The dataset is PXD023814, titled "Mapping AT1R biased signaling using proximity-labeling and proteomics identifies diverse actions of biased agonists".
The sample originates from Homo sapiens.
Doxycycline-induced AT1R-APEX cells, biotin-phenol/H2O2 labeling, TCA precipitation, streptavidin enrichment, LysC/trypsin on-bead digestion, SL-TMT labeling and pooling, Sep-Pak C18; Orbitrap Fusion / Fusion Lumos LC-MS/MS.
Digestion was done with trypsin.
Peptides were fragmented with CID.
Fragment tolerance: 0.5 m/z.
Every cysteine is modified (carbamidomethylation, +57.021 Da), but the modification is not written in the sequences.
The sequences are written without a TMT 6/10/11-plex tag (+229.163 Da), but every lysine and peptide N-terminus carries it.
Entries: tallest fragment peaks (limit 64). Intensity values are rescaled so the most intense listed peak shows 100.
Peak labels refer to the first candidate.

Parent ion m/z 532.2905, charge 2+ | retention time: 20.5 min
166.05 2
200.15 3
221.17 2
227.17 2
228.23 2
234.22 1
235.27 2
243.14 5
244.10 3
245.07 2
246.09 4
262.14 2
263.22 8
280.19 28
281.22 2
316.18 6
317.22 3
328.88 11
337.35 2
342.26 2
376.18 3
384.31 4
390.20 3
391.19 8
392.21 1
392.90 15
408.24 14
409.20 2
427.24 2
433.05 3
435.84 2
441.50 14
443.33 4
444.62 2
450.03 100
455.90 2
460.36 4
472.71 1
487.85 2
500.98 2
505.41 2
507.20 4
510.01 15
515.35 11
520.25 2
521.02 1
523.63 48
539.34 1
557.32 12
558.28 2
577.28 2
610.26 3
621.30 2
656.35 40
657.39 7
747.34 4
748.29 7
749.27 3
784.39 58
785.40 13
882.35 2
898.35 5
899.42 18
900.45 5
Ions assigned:
y1 166.05
y2 280.19
y3 408.24
y4 507.20
y5 621.30
b2 443.33
b3 557.32
b4 656.35
b5 784.39
b6 898.35
y2-18 262.14
y3-18 390.20
y3-17 391.19
a1 316.18
p-18^2 523.63
y3-17+i 392.21
y3+i 409.20
b3+i 558.28
b4+i 657.39
b5+i 785.40
Match: NVNVQNF (very high)
PTMs: only the fixed ones
Formula: C44[13C]4H75N12[15N]O14
Precursor error: +0.3 ppm
Explained intensity: 48%
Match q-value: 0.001
Specificity: one end was not made by the enzyme